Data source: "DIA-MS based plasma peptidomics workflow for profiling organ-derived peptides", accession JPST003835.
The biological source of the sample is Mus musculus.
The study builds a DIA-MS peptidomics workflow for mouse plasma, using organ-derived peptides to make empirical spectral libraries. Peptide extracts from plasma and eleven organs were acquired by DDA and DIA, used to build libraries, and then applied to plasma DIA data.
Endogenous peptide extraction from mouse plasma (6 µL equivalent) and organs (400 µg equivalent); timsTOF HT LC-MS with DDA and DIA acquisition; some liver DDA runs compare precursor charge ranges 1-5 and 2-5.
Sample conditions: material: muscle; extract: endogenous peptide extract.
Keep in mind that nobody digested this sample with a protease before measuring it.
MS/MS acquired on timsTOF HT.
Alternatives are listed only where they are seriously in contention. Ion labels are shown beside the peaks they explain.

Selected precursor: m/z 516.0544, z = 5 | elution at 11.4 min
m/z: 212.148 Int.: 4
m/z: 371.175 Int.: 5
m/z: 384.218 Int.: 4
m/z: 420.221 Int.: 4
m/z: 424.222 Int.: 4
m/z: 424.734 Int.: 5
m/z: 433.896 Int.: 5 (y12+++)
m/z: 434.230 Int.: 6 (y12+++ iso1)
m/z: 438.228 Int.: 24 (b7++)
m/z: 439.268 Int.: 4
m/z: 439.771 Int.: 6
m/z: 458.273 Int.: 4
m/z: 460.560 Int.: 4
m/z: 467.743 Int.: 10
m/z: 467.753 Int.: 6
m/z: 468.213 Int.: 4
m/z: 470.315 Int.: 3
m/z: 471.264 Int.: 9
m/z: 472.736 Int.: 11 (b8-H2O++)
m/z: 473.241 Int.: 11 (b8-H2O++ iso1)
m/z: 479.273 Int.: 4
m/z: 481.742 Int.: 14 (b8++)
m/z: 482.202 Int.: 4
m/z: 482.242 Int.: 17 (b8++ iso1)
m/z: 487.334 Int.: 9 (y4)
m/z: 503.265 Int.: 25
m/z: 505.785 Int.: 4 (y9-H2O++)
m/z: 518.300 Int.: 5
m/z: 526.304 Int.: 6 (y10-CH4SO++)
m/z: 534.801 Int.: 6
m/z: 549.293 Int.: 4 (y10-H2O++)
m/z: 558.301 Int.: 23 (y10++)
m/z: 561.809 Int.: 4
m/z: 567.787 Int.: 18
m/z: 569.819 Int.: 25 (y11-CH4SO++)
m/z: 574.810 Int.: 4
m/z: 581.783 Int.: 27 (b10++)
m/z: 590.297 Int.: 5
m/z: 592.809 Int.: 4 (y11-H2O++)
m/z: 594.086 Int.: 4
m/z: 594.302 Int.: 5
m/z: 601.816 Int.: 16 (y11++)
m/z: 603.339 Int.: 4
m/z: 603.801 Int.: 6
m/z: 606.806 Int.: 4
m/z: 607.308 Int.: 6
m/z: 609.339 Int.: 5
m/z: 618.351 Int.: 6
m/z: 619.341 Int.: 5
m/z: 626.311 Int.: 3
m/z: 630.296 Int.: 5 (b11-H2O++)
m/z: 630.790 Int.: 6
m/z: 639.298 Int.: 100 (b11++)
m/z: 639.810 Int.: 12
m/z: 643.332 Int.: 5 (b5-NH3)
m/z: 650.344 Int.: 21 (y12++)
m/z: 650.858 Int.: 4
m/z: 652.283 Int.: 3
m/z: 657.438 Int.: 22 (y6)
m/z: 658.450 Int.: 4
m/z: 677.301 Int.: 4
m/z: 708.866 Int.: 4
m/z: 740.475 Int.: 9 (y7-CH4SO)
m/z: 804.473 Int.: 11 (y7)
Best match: ARERFSQSAEDPSSSHM[+15.9949]GIKIRA (90%)
Modifications: oxidation on M17
Chemical formula: C106H174N36O37S
Monoisotopic mass: 2575.2561 Da
Error: -8.0 ppm
Intensity explained: 62%
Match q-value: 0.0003
Protein: Seminal vesicle secretory protein 5 (Svs5, P30933)
Observed mass: 2575.236 Da
Stretches of unproven order: A1-Q7, A9-E10, S14-H16, G18-I19, K20-A23